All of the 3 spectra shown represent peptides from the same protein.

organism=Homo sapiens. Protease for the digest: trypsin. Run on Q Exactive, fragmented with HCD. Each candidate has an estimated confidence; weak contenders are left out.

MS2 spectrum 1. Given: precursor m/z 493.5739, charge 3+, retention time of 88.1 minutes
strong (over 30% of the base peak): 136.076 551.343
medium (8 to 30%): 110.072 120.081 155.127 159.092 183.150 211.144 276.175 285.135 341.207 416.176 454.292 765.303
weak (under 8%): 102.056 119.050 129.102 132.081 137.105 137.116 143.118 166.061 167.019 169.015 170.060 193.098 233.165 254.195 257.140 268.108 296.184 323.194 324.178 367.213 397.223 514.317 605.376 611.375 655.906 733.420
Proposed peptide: FHMYEGYPLWK(+8) (confidence 99%)
Fragment matches: 102.06 (immonium E) | 110.07 (immonium H) | 120.08 (immonium F) | 136.08 (immonium Y) | 137.12 (y1-H2O) | 155.13 (y1) | 159.09 (immonium W) | 183.15 (internal PL-CO) | 211.14 (internal PL) | 257.14 (a2) | 276.18 (y4++) | 285.14 (b2) | 323.19 (y2-H2O) | 324.18 (y2-NH3) | 341.21 (y2) | 397.22 (internal PLW) | 416.18 (b3) | 454.29 (y3) | 551.34 (y4) | 765.30 (b6)

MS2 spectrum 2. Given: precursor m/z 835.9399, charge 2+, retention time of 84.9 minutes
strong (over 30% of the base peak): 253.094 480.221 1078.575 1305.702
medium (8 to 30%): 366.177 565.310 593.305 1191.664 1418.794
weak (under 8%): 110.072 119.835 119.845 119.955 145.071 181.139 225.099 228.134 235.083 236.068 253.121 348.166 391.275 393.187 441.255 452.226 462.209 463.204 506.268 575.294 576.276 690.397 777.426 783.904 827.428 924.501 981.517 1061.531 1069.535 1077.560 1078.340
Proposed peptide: DHINLPGFSGQNPLR(+6) (confidence 99%)
Fragment matches: 110.07 (immonium H) | 181.14 (y1) | 225.10 (a2) | 228.13 (internal IN) | 235.08 (b2-H2O) | 253.09 (b2) | 348.17 (b3-H2O) | 366.18 (b3) | 391.28 (y3) | 452.23 (a4) | 462.21 (b4-H2O) | 480.22 (b4) | 565.31 (a5) | 575.29 (b5-H2O) | 576.28 (b5-NH3) | 593.31 (b5) | 690.40 (y6) | 777.43 (y7) | 827.43 (precursor-NH3++) | 924.50 (y8) | 981.52 (y9) | 1078.58 (y10) | 1191.66 (y11) | 1305.70 (y12) | 1418.79 (y13)

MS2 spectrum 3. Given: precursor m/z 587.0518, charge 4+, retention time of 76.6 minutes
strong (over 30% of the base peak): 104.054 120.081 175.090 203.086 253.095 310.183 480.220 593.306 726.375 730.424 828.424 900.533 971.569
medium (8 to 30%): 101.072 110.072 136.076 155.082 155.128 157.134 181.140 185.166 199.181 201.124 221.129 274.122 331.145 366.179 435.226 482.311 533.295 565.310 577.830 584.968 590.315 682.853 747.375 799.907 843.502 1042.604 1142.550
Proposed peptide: DHINLPGFSGQNPLR(+6)GPNDER(+6) (confidence 99%)
Fragment matches: 101.07 (immonium Q) | 110.07 (immonium H) | 120.08 (immonium F) | 155.08 (internal PG) | 181.14 (y1) | 253.10 (b2) | 310.18 (y2) | 366.18 (b3) | 480.22 (b4) | 533.30 (y9++) | 565.31 (a5) | 584.97 (y16+++) | 590.32 (y10++) | 593.31 (b5) | 682.85 (y12++) | 726.38 (y13++) | 747.38 (b7) | 799.91 (y14++) | 828.42 (y15++)

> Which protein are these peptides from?
Purine nucleoside phosphorylase (PNP, P00491).

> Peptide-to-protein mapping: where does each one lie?
FHMYEGYPLWK (85-95), DHINLPGFSGQNPLR (134-148), DHINLPGFSGQNPLRGPNDER (134-154).

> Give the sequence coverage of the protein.
Coverage by residue: 32 of 289 (11%).